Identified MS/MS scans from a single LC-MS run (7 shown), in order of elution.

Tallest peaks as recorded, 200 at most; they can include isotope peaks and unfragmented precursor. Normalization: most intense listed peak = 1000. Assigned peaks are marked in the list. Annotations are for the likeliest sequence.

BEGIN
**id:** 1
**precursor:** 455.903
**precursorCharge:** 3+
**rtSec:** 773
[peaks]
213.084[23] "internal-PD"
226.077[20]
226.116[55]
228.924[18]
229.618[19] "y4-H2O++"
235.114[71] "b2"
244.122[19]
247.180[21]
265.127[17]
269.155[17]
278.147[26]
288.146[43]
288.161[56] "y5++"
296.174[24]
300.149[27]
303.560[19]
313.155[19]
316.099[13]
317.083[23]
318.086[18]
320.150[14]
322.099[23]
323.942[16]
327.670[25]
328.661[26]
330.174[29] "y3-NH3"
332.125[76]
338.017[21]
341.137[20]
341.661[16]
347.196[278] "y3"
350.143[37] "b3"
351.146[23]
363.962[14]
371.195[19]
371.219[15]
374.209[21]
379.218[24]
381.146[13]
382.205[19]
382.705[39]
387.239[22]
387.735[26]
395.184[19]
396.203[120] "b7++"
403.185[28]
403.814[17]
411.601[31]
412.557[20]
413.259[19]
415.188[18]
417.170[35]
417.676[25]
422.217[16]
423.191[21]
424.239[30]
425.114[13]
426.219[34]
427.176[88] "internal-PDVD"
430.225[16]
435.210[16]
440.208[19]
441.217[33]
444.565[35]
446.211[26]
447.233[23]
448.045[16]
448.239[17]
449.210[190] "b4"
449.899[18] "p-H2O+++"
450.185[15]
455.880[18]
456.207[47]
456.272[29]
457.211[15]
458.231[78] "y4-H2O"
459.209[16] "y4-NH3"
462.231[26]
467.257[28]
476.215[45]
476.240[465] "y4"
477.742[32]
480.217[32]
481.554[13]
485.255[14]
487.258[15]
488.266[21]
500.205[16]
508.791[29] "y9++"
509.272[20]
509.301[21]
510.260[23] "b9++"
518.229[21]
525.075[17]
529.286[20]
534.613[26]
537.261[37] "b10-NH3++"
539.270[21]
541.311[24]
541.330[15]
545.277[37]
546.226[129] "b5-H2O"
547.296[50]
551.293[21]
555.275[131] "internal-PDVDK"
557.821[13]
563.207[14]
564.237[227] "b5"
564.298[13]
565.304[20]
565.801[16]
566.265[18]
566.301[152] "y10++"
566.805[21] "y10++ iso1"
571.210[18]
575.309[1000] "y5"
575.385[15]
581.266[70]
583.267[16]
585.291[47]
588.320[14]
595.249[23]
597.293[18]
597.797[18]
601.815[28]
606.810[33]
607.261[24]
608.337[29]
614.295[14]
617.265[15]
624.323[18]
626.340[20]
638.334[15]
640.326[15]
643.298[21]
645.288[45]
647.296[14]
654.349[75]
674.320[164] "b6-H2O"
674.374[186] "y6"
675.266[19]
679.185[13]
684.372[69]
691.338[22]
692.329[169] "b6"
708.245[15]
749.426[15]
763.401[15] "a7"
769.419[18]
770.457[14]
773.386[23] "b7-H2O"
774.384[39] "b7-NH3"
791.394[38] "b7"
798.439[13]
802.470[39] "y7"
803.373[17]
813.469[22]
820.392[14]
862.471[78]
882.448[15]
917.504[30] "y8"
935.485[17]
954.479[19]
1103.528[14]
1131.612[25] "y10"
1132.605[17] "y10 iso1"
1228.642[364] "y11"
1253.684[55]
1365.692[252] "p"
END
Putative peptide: HPDVDKVVEATR
Confidence: 99%
PTMs: none
Cleavages seen: 9 of 11
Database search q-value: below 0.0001
Measured neutral mass: 1364.687 Da
Residues the ladder does not order: A10-R12

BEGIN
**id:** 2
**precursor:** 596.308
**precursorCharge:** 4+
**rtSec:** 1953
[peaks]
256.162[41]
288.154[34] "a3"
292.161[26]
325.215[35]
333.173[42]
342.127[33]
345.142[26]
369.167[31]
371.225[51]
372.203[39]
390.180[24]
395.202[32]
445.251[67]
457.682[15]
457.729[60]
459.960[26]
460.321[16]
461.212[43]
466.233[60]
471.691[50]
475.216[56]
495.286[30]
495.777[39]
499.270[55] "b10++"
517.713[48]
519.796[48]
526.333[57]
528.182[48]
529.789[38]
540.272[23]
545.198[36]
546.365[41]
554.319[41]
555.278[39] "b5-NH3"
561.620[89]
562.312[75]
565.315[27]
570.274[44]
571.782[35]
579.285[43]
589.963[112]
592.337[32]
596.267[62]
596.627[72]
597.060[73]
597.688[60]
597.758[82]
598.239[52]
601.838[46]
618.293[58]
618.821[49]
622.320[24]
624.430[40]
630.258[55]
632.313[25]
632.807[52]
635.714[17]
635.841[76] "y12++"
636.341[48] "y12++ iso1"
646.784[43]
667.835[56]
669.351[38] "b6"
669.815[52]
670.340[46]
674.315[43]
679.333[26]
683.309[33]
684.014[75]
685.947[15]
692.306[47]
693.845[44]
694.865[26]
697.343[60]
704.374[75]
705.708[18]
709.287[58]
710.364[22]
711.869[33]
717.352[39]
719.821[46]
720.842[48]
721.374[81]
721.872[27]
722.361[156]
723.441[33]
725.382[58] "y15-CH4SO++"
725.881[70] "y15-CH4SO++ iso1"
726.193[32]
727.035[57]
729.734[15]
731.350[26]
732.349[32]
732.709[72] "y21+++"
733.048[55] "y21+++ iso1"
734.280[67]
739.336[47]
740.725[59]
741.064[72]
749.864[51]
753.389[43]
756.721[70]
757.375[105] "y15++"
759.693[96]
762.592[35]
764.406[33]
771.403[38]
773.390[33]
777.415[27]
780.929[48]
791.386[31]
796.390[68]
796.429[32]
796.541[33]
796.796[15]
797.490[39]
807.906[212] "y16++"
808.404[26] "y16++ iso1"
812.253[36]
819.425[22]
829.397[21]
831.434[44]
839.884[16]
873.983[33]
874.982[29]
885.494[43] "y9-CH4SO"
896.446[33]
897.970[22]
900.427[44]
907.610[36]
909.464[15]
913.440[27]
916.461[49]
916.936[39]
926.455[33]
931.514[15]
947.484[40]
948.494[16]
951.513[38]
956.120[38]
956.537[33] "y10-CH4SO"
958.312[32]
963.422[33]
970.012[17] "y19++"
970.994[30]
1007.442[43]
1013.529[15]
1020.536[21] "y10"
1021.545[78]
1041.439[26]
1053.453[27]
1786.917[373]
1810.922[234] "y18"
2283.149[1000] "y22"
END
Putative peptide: VSEQKPVTAGDLHAEGAM(+15.99)TALLK
Confidence: 90%
PTMs: oxidation on M18
Cleavages seen: 10 of 22
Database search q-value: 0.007
Measured neutral mass: 2381.203 Da
Residues the ladder does not order: E3-Q4, A9-G10, L12-H13, A14-K23

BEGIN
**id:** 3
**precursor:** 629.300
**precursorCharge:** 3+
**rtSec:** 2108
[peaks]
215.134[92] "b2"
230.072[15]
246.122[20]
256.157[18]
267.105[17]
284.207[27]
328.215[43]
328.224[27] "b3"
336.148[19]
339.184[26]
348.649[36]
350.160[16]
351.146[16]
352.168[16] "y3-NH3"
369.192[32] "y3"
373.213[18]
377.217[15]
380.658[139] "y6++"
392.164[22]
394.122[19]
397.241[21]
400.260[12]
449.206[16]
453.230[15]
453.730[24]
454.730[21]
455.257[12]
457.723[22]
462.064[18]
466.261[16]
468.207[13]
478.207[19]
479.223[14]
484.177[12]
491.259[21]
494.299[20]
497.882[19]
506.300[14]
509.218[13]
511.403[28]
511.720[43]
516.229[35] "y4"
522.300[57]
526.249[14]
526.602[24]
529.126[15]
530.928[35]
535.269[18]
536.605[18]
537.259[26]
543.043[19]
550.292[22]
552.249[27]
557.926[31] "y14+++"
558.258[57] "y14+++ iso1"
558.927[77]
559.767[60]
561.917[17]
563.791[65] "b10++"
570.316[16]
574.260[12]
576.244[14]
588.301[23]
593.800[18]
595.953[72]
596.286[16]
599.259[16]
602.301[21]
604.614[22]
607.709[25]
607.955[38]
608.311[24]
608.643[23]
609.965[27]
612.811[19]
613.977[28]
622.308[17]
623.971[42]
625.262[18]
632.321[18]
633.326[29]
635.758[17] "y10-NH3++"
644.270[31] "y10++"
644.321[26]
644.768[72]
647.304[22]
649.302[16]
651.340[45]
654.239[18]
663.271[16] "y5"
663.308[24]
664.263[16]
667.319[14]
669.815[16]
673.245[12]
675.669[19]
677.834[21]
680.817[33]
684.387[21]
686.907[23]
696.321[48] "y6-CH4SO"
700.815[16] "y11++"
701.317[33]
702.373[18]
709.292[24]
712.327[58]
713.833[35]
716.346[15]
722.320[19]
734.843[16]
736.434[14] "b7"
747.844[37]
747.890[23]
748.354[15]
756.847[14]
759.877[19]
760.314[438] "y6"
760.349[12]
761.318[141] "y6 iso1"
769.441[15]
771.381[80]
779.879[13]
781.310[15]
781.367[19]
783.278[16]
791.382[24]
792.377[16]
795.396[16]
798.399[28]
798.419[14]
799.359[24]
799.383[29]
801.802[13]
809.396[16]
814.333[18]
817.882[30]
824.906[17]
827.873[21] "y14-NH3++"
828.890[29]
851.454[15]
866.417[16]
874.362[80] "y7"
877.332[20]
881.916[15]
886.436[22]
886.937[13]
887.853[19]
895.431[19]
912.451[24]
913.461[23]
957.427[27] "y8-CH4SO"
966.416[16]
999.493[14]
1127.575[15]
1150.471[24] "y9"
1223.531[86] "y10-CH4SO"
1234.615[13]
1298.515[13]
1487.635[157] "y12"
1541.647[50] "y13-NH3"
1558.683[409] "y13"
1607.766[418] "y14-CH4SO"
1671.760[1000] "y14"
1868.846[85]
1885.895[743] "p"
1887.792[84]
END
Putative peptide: TIIASLHEFNPM(+15.99)M(+15.99)GHR
Confidence: 99%
PTMs: oxidation on M12 and oxidation on M13
Cleavages seen: 11 of 15
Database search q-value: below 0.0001
Measured neutral mass: 1884.878 Da
Residues the ladder does not order: T1-I2, E8-F9, G14-R16

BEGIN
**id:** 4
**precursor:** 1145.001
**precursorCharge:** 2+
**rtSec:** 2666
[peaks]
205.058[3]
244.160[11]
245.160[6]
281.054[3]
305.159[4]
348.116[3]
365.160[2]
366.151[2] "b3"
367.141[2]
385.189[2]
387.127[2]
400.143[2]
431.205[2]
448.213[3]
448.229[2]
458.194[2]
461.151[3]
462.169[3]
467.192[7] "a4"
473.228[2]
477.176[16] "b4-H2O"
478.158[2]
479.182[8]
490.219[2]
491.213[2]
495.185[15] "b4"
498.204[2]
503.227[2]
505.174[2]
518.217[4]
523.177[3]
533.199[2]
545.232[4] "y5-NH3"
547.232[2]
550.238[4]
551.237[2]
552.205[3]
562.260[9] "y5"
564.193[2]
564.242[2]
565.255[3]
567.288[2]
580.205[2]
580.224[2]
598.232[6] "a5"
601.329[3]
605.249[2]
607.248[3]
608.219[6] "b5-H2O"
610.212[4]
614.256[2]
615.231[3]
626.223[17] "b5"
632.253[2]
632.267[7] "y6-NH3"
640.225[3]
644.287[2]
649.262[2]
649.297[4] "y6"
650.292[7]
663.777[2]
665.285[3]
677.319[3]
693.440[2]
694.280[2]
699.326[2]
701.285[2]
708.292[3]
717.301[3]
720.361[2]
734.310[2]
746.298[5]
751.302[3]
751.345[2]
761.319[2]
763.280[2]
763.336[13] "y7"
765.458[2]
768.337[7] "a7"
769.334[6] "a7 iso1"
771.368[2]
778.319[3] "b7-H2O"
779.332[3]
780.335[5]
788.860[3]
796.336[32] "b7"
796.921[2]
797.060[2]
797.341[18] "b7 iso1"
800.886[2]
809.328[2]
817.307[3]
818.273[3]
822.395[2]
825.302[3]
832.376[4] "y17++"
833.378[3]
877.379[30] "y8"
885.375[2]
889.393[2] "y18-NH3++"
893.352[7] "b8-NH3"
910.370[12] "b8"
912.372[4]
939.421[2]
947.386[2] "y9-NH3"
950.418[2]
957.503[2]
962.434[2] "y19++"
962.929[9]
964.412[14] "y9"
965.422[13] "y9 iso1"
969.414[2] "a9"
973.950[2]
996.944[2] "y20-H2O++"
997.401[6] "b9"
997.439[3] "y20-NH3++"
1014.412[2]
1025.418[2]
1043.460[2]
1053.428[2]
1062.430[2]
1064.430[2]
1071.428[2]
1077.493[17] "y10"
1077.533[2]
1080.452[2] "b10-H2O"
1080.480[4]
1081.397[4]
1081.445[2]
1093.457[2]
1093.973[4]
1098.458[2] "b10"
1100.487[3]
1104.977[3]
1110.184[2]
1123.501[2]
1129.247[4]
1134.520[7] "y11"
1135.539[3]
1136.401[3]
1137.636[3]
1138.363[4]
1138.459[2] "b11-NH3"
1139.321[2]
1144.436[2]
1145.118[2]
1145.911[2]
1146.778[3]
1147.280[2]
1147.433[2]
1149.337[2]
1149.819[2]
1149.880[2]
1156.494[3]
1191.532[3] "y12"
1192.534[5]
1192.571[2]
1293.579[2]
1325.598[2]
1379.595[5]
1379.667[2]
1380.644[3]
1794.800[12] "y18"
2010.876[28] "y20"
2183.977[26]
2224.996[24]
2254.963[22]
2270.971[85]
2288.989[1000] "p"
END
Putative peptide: MFSEMGLNSTGGLSNNSNGM(+15.99)PK
Confidence: 90%
PTMs: oxidation on M20
Cleavages seen: 15 of 21
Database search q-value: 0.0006
Measured neutral mass: 2287.987 Da
Residues the ladder does not order: M1-F2, G6-L7, N18-K22

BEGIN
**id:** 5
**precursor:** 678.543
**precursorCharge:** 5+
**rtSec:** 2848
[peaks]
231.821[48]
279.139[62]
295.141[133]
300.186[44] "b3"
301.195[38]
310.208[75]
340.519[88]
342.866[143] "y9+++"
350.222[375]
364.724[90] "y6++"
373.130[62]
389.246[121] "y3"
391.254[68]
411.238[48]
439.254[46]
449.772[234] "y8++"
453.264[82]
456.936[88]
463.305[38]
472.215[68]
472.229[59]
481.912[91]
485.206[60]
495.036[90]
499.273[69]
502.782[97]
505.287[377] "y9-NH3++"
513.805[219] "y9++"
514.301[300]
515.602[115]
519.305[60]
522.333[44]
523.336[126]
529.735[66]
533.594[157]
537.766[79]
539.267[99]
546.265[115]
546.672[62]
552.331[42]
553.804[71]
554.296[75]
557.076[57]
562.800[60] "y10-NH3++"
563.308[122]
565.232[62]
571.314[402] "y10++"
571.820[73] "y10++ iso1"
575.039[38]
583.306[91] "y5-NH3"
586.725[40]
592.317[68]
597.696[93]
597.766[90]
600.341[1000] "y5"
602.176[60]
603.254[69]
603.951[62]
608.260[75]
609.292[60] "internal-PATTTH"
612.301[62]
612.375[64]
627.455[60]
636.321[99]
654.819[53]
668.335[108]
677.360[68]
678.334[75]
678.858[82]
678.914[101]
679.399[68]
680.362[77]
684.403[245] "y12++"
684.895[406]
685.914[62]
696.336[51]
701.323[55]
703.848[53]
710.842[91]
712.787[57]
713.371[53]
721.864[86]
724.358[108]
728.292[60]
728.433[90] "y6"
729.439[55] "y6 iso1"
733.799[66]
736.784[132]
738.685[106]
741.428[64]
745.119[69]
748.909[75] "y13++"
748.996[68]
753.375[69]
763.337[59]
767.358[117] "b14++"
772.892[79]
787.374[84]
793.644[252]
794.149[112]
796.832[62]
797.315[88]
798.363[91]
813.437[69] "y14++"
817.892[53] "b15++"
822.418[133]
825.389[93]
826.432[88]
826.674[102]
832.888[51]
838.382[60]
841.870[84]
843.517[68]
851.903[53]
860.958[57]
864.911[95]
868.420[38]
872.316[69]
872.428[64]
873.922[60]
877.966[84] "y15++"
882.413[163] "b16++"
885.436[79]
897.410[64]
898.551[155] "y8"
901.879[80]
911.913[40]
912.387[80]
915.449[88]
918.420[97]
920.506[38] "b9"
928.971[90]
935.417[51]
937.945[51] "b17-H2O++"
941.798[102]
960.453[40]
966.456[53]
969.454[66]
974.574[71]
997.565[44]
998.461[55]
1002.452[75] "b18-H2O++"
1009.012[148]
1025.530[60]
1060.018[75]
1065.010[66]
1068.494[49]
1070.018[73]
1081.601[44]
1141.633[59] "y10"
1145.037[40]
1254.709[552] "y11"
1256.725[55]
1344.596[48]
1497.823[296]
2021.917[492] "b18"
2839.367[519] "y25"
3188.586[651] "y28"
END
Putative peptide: SLVIHPATTTHSQC(+57.02)TEEELLDQGIKPNTIR
Confidence: 90%
PTMs: carbamidomethylation on C14
Cleavages seen: 16 of 29
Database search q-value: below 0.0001
Measured neutral mass: 3387.679 Da
Residues the ladder does not order: S1-L2, I4-H5, P6-T9, T10-C14, G23-I24, P26-N27, T28-R30

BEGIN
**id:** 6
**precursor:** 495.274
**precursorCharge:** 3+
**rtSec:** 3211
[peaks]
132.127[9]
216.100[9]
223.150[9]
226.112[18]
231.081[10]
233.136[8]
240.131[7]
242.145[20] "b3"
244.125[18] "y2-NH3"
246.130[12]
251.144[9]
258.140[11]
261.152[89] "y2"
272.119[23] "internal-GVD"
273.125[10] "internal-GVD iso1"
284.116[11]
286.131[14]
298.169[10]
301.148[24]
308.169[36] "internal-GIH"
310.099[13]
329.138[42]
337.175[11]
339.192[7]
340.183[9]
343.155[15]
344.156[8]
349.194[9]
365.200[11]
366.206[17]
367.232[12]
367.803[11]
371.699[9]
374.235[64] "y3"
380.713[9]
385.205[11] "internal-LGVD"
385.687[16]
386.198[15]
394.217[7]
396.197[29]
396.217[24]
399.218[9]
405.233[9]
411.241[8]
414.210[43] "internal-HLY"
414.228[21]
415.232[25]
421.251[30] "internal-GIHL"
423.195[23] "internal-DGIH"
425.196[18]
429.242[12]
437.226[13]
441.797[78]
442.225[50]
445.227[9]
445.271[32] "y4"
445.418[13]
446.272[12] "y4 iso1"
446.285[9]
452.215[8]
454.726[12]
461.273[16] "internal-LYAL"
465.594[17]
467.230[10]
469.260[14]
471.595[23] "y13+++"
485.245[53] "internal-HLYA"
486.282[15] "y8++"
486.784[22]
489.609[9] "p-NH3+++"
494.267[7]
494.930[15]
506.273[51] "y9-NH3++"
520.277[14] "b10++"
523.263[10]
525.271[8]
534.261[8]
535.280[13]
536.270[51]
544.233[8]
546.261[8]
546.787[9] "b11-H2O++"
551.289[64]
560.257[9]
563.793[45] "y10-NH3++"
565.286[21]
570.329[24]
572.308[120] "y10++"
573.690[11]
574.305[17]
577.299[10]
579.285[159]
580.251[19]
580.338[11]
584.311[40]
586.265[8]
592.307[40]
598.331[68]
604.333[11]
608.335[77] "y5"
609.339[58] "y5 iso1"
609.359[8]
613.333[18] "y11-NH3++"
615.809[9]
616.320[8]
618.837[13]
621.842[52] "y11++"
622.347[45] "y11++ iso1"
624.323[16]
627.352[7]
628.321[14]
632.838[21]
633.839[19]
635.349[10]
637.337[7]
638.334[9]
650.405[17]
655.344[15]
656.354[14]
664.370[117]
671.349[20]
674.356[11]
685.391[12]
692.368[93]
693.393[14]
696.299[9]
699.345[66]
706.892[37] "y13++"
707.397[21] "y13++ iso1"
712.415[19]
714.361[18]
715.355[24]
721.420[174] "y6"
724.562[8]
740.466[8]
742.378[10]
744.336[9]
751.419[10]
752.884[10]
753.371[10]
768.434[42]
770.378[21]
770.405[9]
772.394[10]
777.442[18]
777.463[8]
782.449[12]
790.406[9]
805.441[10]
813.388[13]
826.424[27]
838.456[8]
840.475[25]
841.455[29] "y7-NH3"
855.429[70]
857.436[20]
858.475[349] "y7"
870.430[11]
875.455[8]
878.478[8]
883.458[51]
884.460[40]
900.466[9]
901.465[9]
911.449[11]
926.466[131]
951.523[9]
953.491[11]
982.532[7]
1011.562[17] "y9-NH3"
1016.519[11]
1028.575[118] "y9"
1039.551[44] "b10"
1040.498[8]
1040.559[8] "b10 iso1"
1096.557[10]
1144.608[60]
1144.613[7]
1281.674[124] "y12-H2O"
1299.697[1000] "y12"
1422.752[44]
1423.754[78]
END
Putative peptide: ALGVDGIHLYALNK
Confidence: 99%
PTMs: none
Cleavages seen: 12 of 13
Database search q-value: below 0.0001
Measured neutral mass: 1482.800 Da
Residues the ladder does not order: N13-K14

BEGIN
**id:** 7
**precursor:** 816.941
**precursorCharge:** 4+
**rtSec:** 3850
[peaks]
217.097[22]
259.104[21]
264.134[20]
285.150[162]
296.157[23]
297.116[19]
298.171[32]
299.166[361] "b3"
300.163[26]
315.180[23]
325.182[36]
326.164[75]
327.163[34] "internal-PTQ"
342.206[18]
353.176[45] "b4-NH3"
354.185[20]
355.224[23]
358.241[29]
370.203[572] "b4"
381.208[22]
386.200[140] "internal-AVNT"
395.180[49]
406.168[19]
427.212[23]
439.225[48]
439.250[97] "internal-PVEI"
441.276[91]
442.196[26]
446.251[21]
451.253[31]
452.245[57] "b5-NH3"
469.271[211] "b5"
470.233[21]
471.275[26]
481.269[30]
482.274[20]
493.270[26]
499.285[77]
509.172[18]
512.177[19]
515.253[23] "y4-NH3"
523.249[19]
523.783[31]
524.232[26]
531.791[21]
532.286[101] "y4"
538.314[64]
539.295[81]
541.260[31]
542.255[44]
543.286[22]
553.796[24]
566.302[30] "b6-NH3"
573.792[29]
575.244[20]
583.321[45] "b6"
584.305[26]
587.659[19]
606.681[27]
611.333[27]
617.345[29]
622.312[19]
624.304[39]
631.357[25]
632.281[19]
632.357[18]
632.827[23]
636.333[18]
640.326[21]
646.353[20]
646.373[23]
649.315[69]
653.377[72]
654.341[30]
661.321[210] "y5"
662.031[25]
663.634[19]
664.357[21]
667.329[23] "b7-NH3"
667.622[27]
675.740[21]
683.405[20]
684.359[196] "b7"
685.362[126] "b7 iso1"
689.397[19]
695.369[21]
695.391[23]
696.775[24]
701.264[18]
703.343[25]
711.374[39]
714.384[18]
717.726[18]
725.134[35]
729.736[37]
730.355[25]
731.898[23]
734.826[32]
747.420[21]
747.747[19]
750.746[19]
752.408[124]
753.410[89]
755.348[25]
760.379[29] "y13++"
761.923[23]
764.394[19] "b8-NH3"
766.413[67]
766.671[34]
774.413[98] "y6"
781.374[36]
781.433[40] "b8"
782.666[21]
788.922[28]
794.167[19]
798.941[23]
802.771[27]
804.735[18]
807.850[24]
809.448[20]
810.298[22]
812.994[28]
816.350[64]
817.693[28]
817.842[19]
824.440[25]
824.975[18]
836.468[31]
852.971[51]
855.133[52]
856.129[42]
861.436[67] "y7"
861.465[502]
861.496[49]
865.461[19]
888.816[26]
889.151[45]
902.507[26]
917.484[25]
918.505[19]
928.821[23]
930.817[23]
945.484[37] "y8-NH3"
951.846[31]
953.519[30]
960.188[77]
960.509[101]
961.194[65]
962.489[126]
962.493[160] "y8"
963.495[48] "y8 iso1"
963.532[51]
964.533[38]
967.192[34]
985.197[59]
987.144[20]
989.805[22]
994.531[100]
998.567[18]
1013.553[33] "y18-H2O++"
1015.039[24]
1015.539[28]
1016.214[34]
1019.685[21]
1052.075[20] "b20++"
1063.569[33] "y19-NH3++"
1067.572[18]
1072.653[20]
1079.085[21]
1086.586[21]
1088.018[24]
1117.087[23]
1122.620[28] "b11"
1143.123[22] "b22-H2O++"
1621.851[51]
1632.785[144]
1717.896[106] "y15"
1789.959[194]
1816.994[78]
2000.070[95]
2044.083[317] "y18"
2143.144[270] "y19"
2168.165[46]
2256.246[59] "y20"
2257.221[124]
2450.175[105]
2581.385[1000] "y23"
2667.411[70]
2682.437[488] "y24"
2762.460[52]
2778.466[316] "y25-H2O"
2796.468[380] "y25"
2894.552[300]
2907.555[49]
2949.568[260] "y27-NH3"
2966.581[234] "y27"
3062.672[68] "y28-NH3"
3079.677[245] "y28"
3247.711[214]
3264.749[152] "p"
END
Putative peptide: GQLAVNTPVEIVGIRPTQQTTVTSIETFHK
Confidence: 99%
PTMs: none
Cleavages seen: 18 of 29
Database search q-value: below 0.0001
Measured neutral mass: 3263.735 Da
Residues the ladder does not order: G1-Q2, V9-E10, G13-R15, P16-T17, Q18-T20, T21-V22, T27-K30

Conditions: Proteolysis: trypsin.